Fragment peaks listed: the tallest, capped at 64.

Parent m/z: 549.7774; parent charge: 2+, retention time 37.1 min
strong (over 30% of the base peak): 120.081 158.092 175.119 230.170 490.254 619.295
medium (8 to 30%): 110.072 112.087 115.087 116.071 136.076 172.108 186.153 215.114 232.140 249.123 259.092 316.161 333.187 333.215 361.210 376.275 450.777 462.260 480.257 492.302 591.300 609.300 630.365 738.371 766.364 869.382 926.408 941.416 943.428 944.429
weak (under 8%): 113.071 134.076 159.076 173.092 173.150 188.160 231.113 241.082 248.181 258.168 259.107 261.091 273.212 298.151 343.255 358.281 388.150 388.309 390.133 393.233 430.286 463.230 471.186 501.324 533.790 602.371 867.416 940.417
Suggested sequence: (tmt)-MEEFTGR (prob. 0.99)
Modified residues: a TMT 6/10/11-plex tag on the N-terminus | Molecular formula: C44[13C]4H76N11[15N]O15S | Monoisotopic mass: 1097.5378 Da | Bond coverage: 6 of 6 | Observed mass: 1097.540 Da
Identified fragments:
m/z 112.087: imm(R-NH3)
m/z 120.081: imm(F)
m/z 158.092: y1-NH3+
m/z 159.076: internal-TG
m/z 175.119: y1+
m/z 215.114: y2-NH3+
m/z 230.170: whole tag
m/z 231.113: internal-FT-H2O
m/z 232.140: y2+
m/z 241.082: internal-EE-H2O
m/z 249.123: internal-FT
m/z 259.092: internal-EE
m/z 316.161: y3-NH3+
m/z 333.187: y3+
m/z 333.215: a1+
m/z 361.210: b1+
m/z 462.260: a2+
m/z 463.230: y4-NH3+
m/z 480.257: y4+
m/z 490.254: b2+
m/z 591.300: a3+
m/z 609.300: y5+
m/z 619.295: b3+
m/z 738.371: a4+
m/z 766.364: b4+
m/z 867.416: b5+

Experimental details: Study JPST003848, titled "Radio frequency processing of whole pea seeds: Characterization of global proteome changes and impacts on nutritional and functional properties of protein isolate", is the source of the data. The specimen is from Lathyrus oleraceus subsp. oleraceus. The digest was prepared with trypsin. The peptide ions were fragmented by HCD; the mass spectrometer was Q Exactive.